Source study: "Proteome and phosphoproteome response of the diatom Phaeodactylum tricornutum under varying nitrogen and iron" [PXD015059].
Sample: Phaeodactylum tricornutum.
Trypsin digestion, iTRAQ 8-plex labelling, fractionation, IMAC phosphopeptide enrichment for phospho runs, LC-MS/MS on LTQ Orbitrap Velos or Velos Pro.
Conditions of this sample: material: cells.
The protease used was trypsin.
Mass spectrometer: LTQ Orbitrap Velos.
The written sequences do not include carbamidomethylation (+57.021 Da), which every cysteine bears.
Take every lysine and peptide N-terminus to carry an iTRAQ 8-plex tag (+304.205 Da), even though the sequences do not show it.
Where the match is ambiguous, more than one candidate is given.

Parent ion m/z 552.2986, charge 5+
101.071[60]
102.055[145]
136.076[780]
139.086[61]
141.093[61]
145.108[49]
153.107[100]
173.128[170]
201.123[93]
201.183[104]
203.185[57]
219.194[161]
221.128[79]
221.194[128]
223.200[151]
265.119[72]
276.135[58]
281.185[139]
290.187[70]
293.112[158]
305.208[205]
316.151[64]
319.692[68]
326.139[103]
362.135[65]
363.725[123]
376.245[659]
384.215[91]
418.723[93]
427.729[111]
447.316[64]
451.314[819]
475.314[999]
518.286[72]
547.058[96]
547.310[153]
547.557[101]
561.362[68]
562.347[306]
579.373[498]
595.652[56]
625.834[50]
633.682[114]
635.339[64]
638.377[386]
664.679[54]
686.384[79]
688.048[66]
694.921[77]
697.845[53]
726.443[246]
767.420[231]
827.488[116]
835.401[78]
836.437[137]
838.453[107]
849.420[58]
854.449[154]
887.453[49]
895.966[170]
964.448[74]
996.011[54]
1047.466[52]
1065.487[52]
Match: AVYESLDGDDKETFQK
Chance of being right: 0.99
Competing matches: none
Formula: C101[13C]21H193N28[15N]3O40 | Theoretical neutral mass: 2756.4637 Da | Mass error: -2.6 ppm | Share of listed intensity explained: 70% | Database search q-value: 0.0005 | Precursor neutral mass: 2756.457 Da
Interpreted peaks: 475.314 b2 | 451.314 y1 | 136.076 imm Y | 376.245 b1 | 579.373 y2 | 638.377 b3 | 562.347 y2-NH3 | 726.443 y3 | 767.420 b4 | 305.208 cleaved tag | 895.966 y10^2+ | 173.128 int SL-CO | 293.112 int YE | 854.449 b5 | 102.055 imm E | 836.437 b5-H2O | 363.725 y3^2+ | 827.488 y4 | 838.453 y9^2+ | 201.123 int SL | 694.921 y6^2+ | 290.187 y2^2+ | 561.362 y2-H2O | 447.316 a2 | 635.339 y11^3+ | 101.071 imm Q | 996.011 y12^2+ | 887.453 y10-NH3^2+